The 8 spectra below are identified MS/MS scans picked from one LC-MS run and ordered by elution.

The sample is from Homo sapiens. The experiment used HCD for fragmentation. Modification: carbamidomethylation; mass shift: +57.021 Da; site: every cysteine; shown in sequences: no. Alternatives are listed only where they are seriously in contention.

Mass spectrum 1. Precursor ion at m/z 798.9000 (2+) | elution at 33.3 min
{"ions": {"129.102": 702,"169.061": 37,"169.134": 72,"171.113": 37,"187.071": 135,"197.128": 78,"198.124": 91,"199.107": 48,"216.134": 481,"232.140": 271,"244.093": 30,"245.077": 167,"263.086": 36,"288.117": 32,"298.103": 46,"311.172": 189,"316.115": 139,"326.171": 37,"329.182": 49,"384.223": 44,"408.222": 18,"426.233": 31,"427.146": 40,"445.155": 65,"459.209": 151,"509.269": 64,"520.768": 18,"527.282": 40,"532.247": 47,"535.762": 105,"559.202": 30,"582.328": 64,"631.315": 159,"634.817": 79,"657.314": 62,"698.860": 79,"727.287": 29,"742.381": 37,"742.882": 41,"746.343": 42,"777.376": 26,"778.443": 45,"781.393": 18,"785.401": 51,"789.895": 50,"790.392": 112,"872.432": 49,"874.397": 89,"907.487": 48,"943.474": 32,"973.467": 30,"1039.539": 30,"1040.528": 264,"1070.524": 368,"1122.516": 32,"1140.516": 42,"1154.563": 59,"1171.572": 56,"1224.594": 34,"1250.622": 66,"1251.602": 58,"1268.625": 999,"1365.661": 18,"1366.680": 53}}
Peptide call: (+42.01)-ASKPTPVQDVQGDGR
Assignment confidence: 0.99
Molecular formula: C66H109N21O25 | Theoretical neutral mass: 1595.7903 Da | Intensity explained: 60% | Cleavages seen: 12 of 14 | Species: Homo sapiens | Residues the ladder does not order: Q11-G12, G14-R15
Matched peaks: internal-PV-CO at 169.13, internal-PT-CO at 171.11, internal-PV at 197.13, internal-SK-H2O at 198.12, internal-PT at 199.11, internal-SK at 216.13, y2 at 232.14, internal-QD at 244.09, b3-H2O at 311.17, b3 at 329.18, b4-H2O at 408.22, b4 at 426.23, b5-H2O at 509.27, b5 at 527.28, y5 at 532.25, y10²⁺ at 535.76, y6 at 631.32, y12²⁺ at 634.82, y13²⁺ at 698.86, y14²⁺ at 742.38, y14²⁺+i at 742.88, y7 at 746.34, prec-H2O²⁺ at 789.90, prec-NH3²⁺ at 790.39, y8 at 874.40, y9 at 973.47, y10 at 1070.52, y11 at 1171.57, b12 at 1250.62, y12-NH3 at 1251.60, y12 at 1268.63, b13 at 1365.66

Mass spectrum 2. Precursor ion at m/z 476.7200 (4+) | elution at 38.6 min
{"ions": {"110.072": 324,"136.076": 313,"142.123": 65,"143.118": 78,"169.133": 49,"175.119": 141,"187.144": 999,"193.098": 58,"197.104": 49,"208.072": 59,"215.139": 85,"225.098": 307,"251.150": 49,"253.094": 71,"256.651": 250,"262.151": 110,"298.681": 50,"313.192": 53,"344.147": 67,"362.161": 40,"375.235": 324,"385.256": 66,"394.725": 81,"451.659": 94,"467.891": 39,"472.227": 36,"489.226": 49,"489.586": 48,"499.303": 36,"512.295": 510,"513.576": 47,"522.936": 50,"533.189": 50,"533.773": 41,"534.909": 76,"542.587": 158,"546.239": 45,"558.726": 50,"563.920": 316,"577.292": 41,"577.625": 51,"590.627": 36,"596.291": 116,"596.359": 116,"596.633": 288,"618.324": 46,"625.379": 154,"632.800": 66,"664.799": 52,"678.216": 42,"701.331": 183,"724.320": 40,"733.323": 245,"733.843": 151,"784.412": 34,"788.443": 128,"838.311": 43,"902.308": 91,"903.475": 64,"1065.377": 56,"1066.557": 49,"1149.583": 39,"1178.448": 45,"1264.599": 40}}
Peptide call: TISHHDM(+15.99)YDYLHLSR
Assignment confidence: 0.90
Molecular formula: C83H122N24O26S | Theoretical neutral mass: 1902.8683 Da | Intensity explained: 63% | Cleavages seen: 12 of 14 | Species: Homo sapiens | Residues the ladder does not order: T1-I2, D6-M7
Matched peaks: imm(H) at 110.07, imm(Y) at 136.08, y1 at 175.12, a2 at 187.14, internal-SH-CO at 197.10, b2 at 215.14, internal-SH at 225.10, internal-LH at 251.15, internal-HD at 253.09, y4²⁺ at 256.65, y2 at 262.15, y5²⁺ at 313.19, y3 at 375.24, y6²⁺ at 394.73, prec-H2O⁴⁺ at 472.23, y11³⁺ at 489.23, y4 at 512.30, y8²⁺ at 533.77, y12³⁺ at 534.91, b9²⁺ at 558.73, y13³⁺ at 563.92, y5 at 625.38, y10-CH4SO²⁺ at 632.80, y10²⁺ at 664.80, y11-H2O²⁺ at 724.32, y6 at 788.44, y7 at 903.48, y10-CH4SO at 1264.60

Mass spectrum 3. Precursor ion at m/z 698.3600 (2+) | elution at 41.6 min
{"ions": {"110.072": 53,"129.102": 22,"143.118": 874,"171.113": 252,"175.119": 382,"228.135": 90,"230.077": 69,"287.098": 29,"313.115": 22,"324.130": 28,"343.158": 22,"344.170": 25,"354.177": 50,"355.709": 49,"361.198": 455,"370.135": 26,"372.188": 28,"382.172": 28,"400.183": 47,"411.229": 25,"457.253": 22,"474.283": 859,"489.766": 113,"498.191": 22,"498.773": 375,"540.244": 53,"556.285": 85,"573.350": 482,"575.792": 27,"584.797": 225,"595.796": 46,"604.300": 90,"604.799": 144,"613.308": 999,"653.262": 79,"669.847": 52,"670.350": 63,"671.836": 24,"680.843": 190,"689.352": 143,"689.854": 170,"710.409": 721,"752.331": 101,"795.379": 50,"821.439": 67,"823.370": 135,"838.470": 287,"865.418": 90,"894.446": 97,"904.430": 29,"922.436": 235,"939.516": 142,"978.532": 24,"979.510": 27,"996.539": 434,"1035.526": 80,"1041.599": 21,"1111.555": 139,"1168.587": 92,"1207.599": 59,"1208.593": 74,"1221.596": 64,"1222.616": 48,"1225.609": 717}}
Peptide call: GIGGDGTQHVLWR
Assignment confidence: 0.99
Molecular formula: C61H94N20O18 | Theoretical neutral mass: 1394.7055 Da | Intensity explained: 92% | Cleavages seen: 12 of 12 | Species: Homo sapiens | Residues the ladder does not order: none
Matched peaks: imm(H) at 110.07, a2 at 143.12, b2 at 171.11, y1 at 175.12, b3 at 228.14, internal-GGD at 230.08, internal-GGDG at 287.10, y2-NH3 at 344.17, y2 at 361.20, a5 at 372.19, b5-H2O at 382.17, b5 at 400.18, y6-NH3²⁺ at 411.23, y3-NH3 at 457.25, y3 at 474.28, y8-H2O²⁺ at 489.77, y8²⁺ at 498.77, b7-H2O at 540.24, y9²⁺ at 556.29, y4 at 573.35, y10-H2O²⁺ at 575.79, y10²⁺ at 584.80, y11-H2O²⁺ at 604.30, y11-NH3²⁺ at 604.80, y11²⁺ at 613.31, y12²⁺ at 669.85, y12²⁺+i at 670.35, prec-H2O²⁺ at 689.35, prec-H2O²⁺+i at 689.85, y5 at 710.41, a9 at 795.38, y6-NH3 at 821.44, b9 at 823.37, y6 at 838.47, a10 at 894.45, b10-H2O at 904.43, b10 at 922.44, y7 at 939.52, y8-H2O at 978.53, y8-NH3 at 979.51, y8 at 996.54, b11 at 1035.53, y9 at 1111.56, y10 at 1168.59, y11-H2O at 1207.60, y11-H2O+i at 1208.59, b12 at 1221.60, y11 at 1225.61

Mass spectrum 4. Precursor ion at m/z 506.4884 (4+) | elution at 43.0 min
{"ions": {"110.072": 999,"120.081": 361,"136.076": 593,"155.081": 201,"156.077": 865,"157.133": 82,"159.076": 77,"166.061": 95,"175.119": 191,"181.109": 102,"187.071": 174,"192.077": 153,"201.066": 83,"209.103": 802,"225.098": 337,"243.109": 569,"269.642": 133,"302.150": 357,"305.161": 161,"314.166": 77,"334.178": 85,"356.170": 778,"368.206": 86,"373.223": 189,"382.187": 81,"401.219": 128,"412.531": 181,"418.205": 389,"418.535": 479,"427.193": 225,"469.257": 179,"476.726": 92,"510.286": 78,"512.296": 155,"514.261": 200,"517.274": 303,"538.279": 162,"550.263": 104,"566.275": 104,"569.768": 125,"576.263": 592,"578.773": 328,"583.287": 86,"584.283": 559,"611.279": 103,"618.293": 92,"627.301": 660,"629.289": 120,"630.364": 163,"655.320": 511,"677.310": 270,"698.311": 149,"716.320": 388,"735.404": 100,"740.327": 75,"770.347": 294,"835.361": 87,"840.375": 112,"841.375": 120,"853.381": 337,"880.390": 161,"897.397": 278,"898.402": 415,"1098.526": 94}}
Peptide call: AHFLDADPGFVHSDGTISH
Assignment confidence: 0.99
Molecular formula: C90H127N25O29 | Theoretical neutral mass: 2021.9232 Da | Intensity explained: 66% | Cleavages seen: 15 of 18 | Species: Homo sapiens | Residues the ladder does not order: A1-H2, G15-I17
Matched peaks: imm(H) at 110.07, imm(F) at 120.08, internal-PG at 155.08, y1 at 156.08, internal-GT at 159.08, a2 at 181.11, internal-DA at 187.07, b2 at 209.10, y2-H2O at 225.10, y2 at 243.11, internal-PGF at 302.15, b3 at 356.17, internal-PGFV at 401.22, y12³⁺ at 418.54, y8²⁺ at 427.19, b4 at 469.26, y9²⁺ at 476.73, y5 at 514.26, internal-PGFVH at 538.28, y10²⁺ at 550.26, b5-H2O at 566.28, y11-H2O²⁺ at 569.77, y11²⁺ at 578.77, b5 at 584.28, y6-H2O at 611.28, y12-H2O²⁺ at 618.29, y12²⁺ at 627.30, y6 at 629.29, b6 at 655.32, y7-H2O at 698.31, y7 at 716.32, b7 at 770.35, y8 at 853.38

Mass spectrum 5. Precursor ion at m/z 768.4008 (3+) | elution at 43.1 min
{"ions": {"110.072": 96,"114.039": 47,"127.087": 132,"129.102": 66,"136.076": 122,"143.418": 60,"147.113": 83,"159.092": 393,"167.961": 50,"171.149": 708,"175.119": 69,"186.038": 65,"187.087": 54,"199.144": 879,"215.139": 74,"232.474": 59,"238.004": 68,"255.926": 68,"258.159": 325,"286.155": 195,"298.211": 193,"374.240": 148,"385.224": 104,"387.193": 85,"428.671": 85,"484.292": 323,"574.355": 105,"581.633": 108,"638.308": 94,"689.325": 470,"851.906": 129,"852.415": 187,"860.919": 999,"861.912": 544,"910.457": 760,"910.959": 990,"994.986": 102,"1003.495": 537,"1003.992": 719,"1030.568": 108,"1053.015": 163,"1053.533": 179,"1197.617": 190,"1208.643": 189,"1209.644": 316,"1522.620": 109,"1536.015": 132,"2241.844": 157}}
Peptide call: VVVWVGTNNHGHTAEQVTGGIK
Assignment confidence: 0.90
Molecular formula: C101H159N31O31 | Theoretical neutral mass: 2302.1818 Da | Intensity explained: 71% | Cleavages seen: 8 of 21 | Species: Homo sapiens | Residues the ladder does not order: G6-H10, G11-Q16, V17-T18, G19-I21
Matched peaks: imm(H) at 110.07, y1-H2O at 129.10, y1 at 147.11, imm(W) at 159.09, a2 at 171.15, b2 at 199.14, internal-VW-CO at 258.16, internal-VW at 286.16, b3 at 298.21, y4 at 374.24, internal-VVW at 385.22, b4 at 484.29, y6 at 574.36, y17-H2O²⁺ at 851.91, y17-NH3²⁺ at 852.42, y17²⁺ at 860.92, y18²⁺ at 910.46, y18²⁺+i at 910.96, y19-NH3²⁺ at 994.99, y19²⁺ at 1003.50, y19²⁺+i at 1003.99, y20²⁺ at 1053.02, y12 at 1197.62

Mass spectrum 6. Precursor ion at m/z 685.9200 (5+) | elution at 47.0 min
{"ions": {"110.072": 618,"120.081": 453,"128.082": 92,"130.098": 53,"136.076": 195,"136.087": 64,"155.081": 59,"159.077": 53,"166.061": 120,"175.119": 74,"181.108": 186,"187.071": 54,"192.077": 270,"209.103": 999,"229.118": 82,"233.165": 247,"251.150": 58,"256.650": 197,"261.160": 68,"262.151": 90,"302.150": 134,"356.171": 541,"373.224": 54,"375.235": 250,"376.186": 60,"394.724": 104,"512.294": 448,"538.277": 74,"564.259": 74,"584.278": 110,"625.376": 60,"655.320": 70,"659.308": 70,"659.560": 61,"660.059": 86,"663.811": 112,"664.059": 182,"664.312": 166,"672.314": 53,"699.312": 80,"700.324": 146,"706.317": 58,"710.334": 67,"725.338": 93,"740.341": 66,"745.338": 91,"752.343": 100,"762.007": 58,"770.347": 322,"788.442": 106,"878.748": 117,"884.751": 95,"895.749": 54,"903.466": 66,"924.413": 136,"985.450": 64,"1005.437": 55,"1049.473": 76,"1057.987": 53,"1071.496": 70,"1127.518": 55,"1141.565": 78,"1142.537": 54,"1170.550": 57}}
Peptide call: (+43.01)-HFLDADPGFVHSDGTISHHDMYDYLHLSR
Assignment confidence: 0.90
Molecular formula: C152H213N43O47S | Theoretical neutral mass: 3424.5320 Da | Intensity explained: 34% | Cleavages seen: 9 of 28 | Species: Homo sapiens | Residues the ladder does not order: H1-V10, H11-H18, H19-Y22
Matched peaks: imm(H) at 110.07, imm(F) at 120.08, imm(Y) at 136.08, y1 at 175.12, y4²⁺ at 256.65, y2 at 262.15, internal-PGF at 302.15, y3 at 375.24, internal-FLD at 376.19, y6²⁺ at 394.72, y4 at 512.29, internal-PGFVH at 538.28, y5 at 625.38, y11²⁺ at 725.34, y19³⁺ at 762.01, y6 at 788.44, y7 at 903.47

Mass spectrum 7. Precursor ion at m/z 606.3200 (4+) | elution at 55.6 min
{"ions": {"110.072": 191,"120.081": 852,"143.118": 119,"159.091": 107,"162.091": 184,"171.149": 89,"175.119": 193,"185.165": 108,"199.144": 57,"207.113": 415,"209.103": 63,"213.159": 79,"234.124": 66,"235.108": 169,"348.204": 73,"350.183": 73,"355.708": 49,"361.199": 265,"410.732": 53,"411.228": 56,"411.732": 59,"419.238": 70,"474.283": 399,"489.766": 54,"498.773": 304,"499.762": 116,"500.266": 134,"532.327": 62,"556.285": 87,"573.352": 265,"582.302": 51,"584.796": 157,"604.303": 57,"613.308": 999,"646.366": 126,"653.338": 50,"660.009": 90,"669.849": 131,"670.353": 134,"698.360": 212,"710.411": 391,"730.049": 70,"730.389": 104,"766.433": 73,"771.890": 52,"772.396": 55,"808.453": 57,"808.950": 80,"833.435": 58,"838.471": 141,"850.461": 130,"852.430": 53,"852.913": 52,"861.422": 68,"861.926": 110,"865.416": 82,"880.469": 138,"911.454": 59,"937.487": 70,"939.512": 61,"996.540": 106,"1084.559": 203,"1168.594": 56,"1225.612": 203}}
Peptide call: FSPLHALNFGIGGDGTQHVLWR
Assignment confidence: 0.90
Molecular formula: C112H164N32O29 | Theoretical neutral mass: 2421.2342 Da | Intensity explained: 82% | Cleavages seen: 19 of 21 | Species: Homo sapiens | Residues the ladder does not order: F1-S2, P3-L4
Matched peaks: imm(H) at 110.07, imm(F) at 120.08, imm(W) at 159.09, y1 at 175.12, internal-VL-CO at 185.17, a2 at 207.11, internal-HA at 209.10, internal-VL at 213.16, b2 at 235.11, internal-PLH at 348.20, y5²⁺ at 355.71, y2 at 361.20, y6-NH3²⁺ at 411.23, y6-NH3²⁺+i at 411.73, internal-PLHA at 419.24, y3 at 474.28, y8-H2O²⁺ at 489.77, y8²⁺ at 498.77, internal-PLHAL at 532.33, y9²⁺ at 556.29, y4 at 573.35, b5 at 582.30, y10²⁺ at 584.80, y11-H2O²⁺ at 604.30, y11²⁺ at 613.31, internal-PLHALN at 646.37, b6 at 653.34, y18³⁺ at 660.01, y12²⁺ at 669.85, y12²⁺+i at 670.35, y13²⁺ at 698.36, y5 at 710.41, y20³⁺ at 730.05, y20³⁺+i at 730.39, b7 at 766.43, y14²⁺ at 771.89, y14²⁺+i at 772.40, y6 at 838.47, b8 at 880.47, y7 at 939.51, y8 at 996.54, b10 at 1084.56, y10 at 1168.59, y11 at 1225.61

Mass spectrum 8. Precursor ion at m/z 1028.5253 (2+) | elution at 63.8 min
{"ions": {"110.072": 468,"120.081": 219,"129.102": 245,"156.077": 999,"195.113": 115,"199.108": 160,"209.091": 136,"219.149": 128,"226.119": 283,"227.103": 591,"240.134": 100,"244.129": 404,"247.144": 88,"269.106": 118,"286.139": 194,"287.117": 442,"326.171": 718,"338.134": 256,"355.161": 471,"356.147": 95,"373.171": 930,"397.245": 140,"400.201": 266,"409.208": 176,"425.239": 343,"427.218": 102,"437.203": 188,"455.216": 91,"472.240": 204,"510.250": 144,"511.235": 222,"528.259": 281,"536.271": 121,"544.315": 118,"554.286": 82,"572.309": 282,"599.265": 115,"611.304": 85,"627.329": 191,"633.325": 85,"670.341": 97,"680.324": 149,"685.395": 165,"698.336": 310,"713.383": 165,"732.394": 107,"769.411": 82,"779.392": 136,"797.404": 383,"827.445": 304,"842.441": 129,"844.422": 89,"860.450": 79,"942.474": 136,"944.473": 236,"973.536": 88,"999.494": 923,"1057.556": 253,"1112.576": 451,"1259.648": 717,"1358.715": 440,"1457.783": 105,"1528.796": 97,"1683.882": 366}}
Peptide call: DKEPEVVFIGDSLVQLMH
Assignment confidence: 0.99
Molecular formula: C92H146N22O29S | Theoretical neutral mass: 2055.0347 Da | Intensity explained: 83% | Cleavages seen: 14 of 17 | Species: Homo sapiens | Residues the ladder does not order: D1-K2, P4-E5, S12-L13
Matched peaks: imm(H) at 110.07, imm(F) at 120.08, y1 at 156.08, internal-VF-CO at 219.15, b2-H2O at 226.12, b2-NH3 at 227.10, b2 at 244.13, internal-VF at 247.14, y2-H2O at 269.11, internal-IGD at 286.14, y2 at 287.12, internal-PEV at 326.17, b3-H2O at 355.16, b3-NH3 at 356.15, b3 at 373.17, y3 at 400.20, internal-PEVV at 425.24, internal-EPEV at 455.22, y4-H2O at 510.25, y4-NH3 at 511.24, y4 at 528.26, internal-PEVVF at 572.31, b5 at 599.27, y5 at 627.33, a6 at 670.34, b6-H2O at 680.32, internal-PEVVFI at 685.40, b6 at 698.34, a7 at 769.41, b7-H2O at 779.39, b7 at 797.40, y7 at 827.45, y15²⁺ at 842.44, y8 at 942.47, b8 at 944.47, y9 at 999.49, b9 at 1057.56, y10 at 1112.58, y11 at 1259.65, y12 at 1358.72, y13 at 1457.78, b14 at 1528.80, y15 at 1683.88